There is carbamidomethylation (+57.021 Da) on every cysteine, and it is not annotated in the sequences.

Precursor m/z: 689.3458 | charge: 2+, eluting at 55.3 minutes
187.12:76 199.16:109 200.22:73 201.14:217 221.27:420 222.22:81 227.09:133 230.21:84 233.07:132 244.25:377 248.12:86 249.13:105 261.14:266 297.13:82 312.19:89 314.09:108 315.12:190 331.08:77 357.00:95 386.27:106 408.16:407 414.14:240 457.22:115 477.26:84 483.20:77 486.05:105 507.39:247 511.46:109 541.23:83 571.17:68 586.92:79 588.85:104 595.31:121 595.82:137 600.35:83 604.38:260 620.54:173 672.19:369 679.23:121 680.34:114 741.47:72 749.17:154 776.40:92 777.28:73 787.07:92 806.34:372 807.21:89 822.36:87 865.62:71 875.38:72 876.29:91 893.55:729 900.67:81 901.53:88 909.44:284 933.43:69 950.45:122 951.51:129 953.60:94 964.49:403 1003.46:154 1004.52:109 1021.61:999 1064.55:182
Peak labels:
y2-H2O	230.21
y2	248.12
b3	357.00
a4	386.27
y3	408.16
b4	414.14
a5	457.22
y9^2	483.20
y4	507.39
y10^2	511.46
y11^2	604.38
y5	620.54
y7	806.34
y7 13C	807.21
y8-H2O	875.38
y8	893.55
y9	964.49
y10-H2O	1003.46
y10-H2O 13C	1004.52
y10	1021.61
Proposed peptide: AVWGASGELVCTK (confidence 99%)
PTMs: only the fixed ones
Bonds covered: 9 of 12
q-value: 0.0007
Protein match: Acetoacetyl-CoA synthetase (Aacs, Q9D2R0)
Taxon: Mus musculus
Order taken from the database: A1-V2, G7-E8, T12-K13

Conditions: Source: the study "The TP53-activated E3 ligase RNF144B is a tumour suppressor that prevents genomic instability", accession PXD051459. Source organism: Mus musculus. Conditions of this sample: material: oncogene-expressing (E1A, HRas G12V) mouse embryonic fibroblasts; genotype: control shRNA (Renilla); medium: DMEM with 10% FBS. Peptides were generated by digestion with trypsin. Acquisition: HCD on Orbitrap Eclipse. Low-resolution MS/MS; allow 0.5 m/z on fragment masses.